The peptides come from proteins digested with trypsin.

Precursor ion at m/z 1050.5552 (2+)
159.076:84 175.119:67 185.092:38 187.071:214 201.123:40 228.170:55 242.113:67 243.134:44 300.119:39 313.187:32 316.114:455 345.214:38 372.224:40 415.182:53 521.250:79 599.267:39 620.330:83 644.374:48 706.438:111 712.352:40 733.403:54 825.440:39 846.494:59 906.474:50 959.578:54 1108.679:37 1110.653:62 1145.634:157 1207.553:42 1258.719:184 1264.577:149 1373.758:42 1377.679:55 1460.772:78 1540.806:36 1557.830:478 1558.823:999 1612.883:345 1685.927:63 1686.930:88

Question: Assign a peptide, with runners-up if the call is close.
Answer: DAEVKPSDIGEIILVGGMTR
ID confidence: 0.99

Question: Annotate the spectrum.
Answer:
  1557.830 y15
  316.114 b3
  187.071 b2
  1258.719 y12
  1145.634 y11
  1686.930 y16 M+1
  159.076 a2
  521.250 y5
  1460.772 y14
  175.119 y1
  1685.927 y16
  846.494 y8
  228.170 int VK
  733.403 y7
  959.578 y9
  415.182 b4
  243.134 int EI
  1373.758 y13
  300.119 int PSD
  599.267 int PSDIGE
  185.092 int PS
  1540.806 y15-NH3
  313.187 int KPS

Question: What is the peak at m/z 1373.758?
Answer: m/z 1373.758 corresponds to y13, i.e. the last 13 residues (DIGEIILVGGMTR), charge 1+.